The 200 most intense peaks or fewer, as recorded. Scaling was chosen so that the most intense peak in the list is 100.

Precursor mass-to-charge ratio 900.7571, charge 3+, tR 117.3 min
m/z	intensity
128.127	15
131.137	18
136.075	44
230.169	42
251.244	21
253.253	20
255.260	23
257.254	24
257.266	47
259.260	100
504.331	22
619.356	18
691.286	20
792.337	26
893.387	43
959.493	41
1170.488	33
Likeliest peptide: [TMT6plex]-GDC[Carbamidomethyl]ETTYNIETDIPNEDQK[TMT6plex]
How sure: 0.90
Modifications: a TMT 6/10/11-plex tag on the N-terminus, carbamidomethylation on C3 and a TMT 6/10/11-plex tag on K19
Elemental formula: C107[13C]8H180N26[15N]2O44S
Share of listed intensity explained: 58%
Bonds covered: 7 of 18
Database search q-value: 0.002
Termini: one end was not made by the enzyme
Assignments: 128.127 reporter ion, 131.137 reporter ion, 136.075 Y immonium, 230.169 cleaved tag, 504.331 y2, 619.356 y3, 691.286 b4, 792.337 b5, 893.387 b6, 959.493 y6, 1170.488 b8

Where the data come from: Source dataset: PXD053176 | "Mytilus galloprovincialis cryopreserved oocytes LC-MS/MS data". organism=Mytilus galloprovincialis. The study tests how two cryoprotectants, dimethyl sulfoxide and ethylene glycol, affect Mediterranean mussel oocytes, either alone with flash freezing or followed by monitored slow freezing, against seawater controls. Oocytes from four females were split into five treatments. The 20 samples were TMT-labelled and pooled, so each run holds a mix of conditions. Conditions of this sample: material: oocytes; multiplexed conditions: seawater control, DMSO 1.5 M, ethylene glycol 1.5 M, each cryoprotectant with flash freezing or monitored slow freezing; fraction: 1. Digest: trypsin. Which instrument? LTQ Orbitrap Elite.